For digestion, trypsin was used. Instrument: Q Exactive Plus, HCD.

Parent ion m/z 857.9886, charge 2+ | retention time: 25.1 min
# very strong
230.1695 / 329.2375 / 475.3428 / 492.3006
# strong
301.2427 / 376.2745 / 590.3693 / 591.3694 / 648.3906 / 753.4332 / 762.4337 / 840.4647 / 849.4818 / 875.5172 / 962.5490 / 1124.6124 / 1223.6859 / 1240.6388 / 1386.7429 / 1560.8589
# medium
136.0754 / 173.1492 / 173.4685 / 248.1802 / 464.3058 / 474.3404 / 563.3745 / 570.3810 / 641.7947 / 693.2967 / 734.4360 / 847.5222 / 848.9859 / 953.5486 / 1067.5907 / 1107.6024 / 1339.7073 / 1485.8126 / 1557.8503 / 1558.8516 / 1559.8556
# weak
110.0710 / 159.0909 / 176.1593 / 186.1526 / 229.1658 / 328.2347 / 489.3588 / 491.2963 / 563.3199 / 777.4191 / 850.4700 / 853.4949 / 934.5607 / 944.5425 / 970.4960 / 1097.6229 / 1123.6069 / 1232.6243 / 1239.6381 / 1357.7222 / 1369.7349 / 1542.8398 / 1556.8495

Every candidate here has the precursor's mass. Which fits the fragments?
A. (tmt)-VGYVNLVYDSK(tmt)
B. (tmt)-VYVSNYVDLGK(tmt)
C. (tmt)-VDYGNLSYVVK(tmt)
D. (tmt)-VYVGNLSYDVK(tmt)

D. Matched b and y ion counts: 10 for A, 8 for B, 6 for C and 19 for D.

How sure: 99%
Fragment assignments: {"376.2745": "y1", "475.3428": "y2", "590.3693": "y3", "753.4332": "y4", "840.4647": "y5", "953.5486": "y6", "1067.5907": "y7", "1124.6124": "y8", "1223.6859": "y9", "1386.7429": "y10", "329.2375": "b1", "492.3006": "b2", "591.3694": "b3", "648.3906": "b4", "762.4337": "b5", "875.5172": "b6", "962.5490": "b7", "1240.6388": "b9", "1339.7073": "b10", "944.5425": "b7-H2O", "1107.6024": "b8-H2O", "301.2427": "a1", "464.3058": "a2", "563.3745": "a3", "734.4360": "a5", "847.5222": "a6", "848.9859": "p-H2O 2+", "849.4818": "p-NH3 2+", "136.0754": "Y immonium", "230.1695": "cleaved tag"}